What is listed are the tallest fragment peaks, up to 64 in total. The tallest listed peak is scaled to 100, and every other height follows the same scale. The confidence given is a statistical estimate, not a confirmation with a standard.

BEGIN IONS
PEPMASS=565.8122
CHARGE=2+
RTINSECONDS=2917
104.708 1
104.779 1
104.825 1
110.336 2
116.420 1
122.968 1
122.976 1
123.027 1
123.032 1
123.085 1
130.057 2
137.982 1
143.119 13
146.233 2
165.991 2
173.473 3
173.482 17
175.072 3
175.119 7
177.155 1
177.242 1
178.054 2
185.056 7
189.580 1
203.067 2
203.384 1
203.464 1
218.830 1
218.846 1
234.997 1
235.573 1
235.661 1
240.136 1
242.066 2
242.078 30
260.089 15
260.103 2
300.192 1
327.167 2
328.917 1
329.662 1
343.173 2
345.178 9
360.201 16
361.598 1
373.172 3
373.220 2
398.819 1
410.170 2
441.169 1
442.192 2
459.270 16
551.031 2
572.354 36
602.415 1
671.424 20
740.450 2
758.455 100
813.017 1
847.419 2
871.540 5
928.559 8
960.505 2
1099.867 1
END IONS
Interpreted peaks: y1 +R = 175.119; y3 +GQ = 360.201; y4 +V = 459.270; y5 +I = 572.354; y6 +V = 671.424; y7 +S = 758.455; y8 +I = 871.540; y9 +G = 928.559; b2 +DS = 203.067; b3 +G = 260.089; b4 +I = 373.172; y3-NH3 = 343.173; y7-H2O = 740.450; b2-H2O = 185.056; b3-H2O = 242.078; b5-H2O = 442.192; a2 = 175.072; a4 = 345.178; int(ISV) = 300.192
Interpretation: DSGISVIVGQR (0.99)
Elemental formula: C47H83N15O17; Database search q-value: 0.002; Organism: Nitratidesulfovibrio vulgaris; Measured neutral mass: 1129.610 Da; Residues whose order the peaks leave open: D1-S2, G9-Q10

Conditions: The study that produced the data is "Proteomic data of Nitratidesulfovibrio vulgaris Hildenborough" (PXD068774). In terms of species, the sample is from Nitratidesulfovibrio vulgaris str. Hildenborough. Sample conditions: strain: Hildenborough DSM 644; material: whole cell pellet; treatment: no sulfamethoxazole; dose: 0 µM; medium: hydrogen, acetate, sulfate; time: day 31, late stationary phase; extract: tryptic digest of crude extract. Peptides were generated by digestion with trypsin. Setup: Orbitrap Fusion, HCD.